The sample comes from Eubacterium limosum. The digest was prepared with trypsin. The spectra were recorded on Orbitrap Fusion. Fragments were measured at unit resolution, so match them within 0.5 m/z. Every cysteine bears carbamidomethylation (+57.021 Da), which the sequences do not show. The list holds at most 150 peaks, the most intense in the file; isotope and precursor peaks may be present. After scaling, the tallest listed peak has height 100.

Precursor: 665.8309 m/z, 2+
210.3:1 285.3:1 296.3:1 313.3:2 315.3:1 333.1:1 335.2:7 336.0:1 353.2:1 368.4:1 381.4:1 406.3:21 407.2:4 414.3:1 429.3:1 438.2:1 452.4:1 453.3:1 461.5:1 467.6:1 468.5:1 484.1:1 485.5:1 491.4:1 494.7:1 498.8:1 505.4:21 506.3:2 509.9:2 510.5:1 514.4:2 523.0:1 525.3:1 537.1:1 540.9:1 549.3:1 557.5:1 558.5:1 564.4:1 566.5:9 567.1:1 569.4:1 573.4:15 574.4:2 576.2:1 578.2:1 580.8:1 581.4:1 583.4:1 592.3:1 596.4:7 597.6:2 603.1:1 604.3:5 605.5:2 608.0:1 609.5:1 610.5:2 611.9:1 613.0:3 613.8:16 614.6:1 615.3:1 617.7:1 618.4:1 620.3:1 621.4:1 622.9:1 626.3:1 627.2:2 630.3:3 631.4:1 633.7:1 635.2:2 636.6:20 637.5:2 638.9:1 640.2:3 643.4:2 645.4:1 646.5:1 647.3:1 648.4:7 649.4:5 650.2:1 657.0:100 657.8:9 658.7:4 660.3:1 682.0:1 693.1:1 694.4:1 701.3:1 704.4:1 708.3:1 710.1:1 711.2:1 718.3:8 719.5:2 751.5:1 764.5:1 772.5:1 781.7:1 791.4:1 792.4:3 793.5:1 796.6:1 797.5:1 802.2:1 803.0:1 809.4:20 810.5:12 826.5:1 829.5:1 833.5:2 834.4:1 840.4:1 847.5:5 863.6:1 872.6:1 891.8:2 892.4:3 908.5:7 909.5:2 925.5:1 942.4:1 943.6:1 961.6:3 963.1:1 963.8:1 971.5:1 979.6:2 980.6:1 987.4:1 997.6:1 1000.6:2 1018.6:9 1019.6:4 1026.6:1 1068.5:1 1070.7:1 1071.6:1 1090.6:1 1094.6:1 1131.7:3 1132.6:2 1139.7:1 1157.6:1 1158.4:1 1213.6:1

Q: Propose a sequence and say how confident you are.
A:
#1 QALGNENVVACR (almost certain)

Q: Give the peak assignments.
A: y2+ 335.2, y3+ 406.3, y3+ iso1 407.2, y4+ 505.4, y4+ iso1 506.3, y10++ 566.5, b6-NH3+ 596.4, b6-NH3+ iso1 597.6, y5+ 604.3, y5+ iso1 605.5, precursor-H2O++ 657.0, y6+ 718.3, y6+ iso1 719.5, b8-NH3+ 809.4, b8-NH3+ iso1 810.5, y7+ 847.5, b9-NH3+ 908.5, b9-NH3+ iso1 909.5, y8+ 961.6, b10-NH3+ 979.6, b10-NH3+ iso1 980.6, y9+ 1018.6, y9+ iso1 1019.6, y10+ 1131.7, y10+ iso1 1132.6

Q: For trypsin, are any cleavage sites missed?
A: Count: 0.

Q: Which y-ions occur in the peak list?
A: y2, y3, y4, y5, y6, y7, y8, y9 and y10.

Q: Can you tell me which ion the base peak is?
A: m/z 657.0 is identified as precursor-H2O++, representing the whole peptide after loss of water.

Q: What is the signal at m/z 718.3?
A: The ion y6+ gives the peak at m/z 718.3; it corresponds to the last 6 residues (NVVACR), charge 1+.